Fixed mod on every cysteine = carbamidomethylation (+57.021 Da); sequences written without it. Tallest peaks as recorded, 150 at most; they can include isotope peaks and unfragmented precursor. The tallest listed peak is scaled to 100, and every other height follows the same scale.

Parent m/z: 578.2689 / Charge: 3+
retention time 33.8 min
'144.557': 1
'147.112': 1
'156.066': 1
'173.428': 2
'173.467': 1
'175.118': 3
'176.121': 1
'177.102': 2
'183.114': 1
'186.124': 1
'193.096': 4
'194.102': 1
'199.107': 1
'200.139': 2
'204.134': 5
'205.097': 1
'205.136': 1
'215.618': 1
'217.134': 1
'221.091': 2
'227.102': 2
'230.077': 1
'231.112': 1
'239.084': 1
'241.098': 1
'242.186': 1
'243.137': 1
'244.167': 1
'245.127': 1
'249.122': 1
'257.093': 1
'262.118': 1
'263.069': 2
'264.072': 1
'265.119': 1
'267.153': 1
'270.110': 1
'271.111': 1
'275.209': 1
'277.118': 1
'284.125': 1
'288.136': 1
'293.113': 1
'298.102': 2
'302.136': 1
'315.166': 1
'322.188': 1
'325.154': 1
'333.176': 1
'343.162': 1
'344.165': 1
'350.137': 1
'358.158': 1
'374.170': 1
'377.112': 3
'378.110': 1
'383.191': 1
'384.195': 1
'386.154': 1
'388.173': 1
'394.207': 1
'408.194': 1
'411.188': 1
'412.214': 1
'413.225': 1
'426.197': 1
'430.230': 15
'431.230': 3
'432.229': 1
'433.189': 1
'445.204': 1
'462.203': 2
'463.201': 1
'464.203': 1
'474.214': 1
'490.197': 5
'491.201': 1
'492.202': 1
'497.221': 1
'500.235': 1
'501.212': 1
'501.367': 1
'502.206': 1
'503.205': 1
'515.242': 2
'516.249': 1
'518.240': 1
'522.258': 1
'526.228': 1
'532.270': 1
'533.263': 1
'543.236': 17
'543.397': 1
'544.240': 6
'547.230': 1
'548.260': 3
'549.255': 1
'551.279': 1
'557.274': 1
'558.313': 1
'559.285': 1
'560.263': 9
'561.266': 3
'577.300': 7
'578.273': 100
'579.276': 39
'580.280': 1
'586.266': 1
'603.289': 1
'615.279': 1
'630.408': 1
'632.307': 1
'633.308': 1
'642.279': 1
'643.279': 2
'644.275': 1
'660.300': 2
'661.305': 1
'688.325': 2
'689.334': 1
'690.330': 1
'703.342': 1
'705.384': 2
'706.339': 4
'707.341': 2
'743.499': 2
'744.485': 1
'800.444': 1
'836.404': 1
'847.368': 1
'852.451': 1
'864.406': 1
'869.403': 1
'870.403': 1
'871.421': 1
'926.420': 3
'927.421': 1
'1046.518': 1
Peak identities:
m/z 147.112: y1
m/z 177.102: int. GF-CO
m/z 186.124: y2-H2O
m/z 193.096: int. GY-CO
m/z 194.102: int. GY-CO M+1
m/z 199.107: int. PE-CO
m/z 204.134: y2
m/z 205.097: int. GF
m/z 205.136: y2 M+1
m/z 215.618: y4^2
m/z 217.134: int. FP-CO
m/z 221.091: int. GY
m/z 227.102: int. PE
m/z 230.077: int. DN
m/z 245.127: int. FP
m/z 249.122: int. EF-CO
m/z 262.118: int. GFG
m/z 263.069: b2
m/z 264.072: b2 M+1
m/z 265.119: int. YE-CO
m/z 277.118: int. EF
m/z 284.125: int. PEG
m/z 293.113: int. YE
m/z 315.166: y3-H2O
m/z 333.176: y3
m/z 343.162: int. DNI
m/z 344.165: int. DNI M+1
m/z 350.137: int. GYE
m/z 374.170: int. EFP
m/z 377.112: b3
m/z 412.214: y4-H2O
m/z 426.197: y7-H2O^2
m/z 430.230: y4
m/z 431.230: y4 M+1
m/z 432.229: y4 M+2
m/z 462.203: a4
m/z 490.197: b4
m/z 491.201: b4 M+1
m/z 492.202: b4 M+2
m/z 559.285: y5-H2O
m/z 560.263: y5-NH3
m/z 561.266: y5-NH3 M+1
m/z 603.289: b5
m/z 632.307: a6
m/z 643.279: b6-NH3
m/z 660.300: b6
m/z 661.305: b6 M+1
m/z 688.325: y6-H2O
m/z 689.334: y6-H2O M+1
m/z 706.339: y6
m/z 707.341: y6 M+1
m/z 847.368: b8-NH3
m/z 869.403: y7
m/z 870.403: y7 M+1
m/z 926.420: y8
m/z 927.421: y8 M+1
Interpretation: M(ox)DNILGFGYEFPEGK
P(correct): 99%
PTMs: oxidation on M1
Molecular formula: C79H113N17O25S
Precursor mass error: +2.0 ppm
Bond coverage: 12 of 14
Taxon: Fusobacterium nucleatum
Order taken from the database: M1-D2, E10-F11

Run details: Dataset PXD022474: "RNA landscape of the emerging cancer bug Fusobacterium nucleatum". The sample under study is from Fusobacterium nucleatum subsp. nucleatum ATCC 23726. Sample conditions: strain: ATCC 23726. Digestion protease: trypsin. Recorded with HCD fragmentation (instrument: Orbitrap Fusion).